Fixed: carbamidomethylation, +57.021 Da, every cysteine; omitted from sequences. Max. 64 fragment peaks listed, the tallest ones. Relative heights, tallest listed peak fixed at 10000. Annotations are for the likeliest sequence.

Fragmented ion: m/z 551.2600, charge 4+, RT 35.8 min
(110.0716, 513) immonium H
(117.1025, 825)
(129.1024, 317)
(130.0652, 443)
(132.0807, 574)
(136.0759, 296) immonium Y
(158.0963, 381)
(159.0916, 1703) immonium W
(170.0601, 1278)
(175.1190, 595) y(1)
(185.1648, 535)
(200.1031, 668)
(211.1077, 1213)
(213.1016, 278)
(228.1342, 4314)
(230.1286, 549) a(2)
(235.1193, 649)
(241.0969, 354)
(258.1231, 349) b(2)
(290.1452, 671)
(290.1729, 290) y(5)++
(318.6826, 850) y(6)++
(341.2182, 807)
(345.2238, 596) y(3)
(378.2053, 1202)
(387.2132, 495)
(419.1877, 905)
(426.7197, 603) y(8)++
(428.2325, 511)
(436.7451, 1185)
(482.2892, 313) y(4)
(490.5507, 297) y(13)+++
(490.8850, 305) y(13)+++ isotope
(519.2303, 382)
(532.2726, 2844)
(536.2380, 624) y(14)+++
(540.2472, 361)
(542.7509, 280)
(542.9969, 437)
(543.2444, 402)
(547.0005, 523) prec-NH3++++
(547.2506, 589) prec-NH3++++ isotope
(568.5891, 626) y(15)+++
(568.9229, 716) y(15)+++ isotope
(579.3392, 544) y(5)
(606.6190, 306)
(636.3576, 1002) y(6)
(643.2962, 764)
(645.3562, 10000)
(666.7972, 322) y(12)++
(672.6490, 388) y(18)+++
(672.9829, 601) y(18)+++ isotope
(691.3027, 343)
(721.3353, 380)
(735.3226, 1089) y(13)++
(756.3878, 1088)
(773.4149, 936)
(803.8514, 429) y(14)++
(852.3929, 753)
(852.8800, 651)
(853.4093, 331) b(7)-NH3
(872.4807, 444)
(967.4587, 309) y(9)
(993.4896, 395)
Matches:
- WAQLPHHDSYDSEGPHGLR	99%
Modified residues: none; Chemical formula: C97H136N30O30; Calculated mass: 2201.0039 Da; Mass error: +3.2 ppm; Bonds covered: 13 of 18; Species: Homo sapiens; Measured neutral mass: 2201.011 Da

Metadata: Material from Homo sapiens was analysed. The spectra were recorded with HCD fragmentation.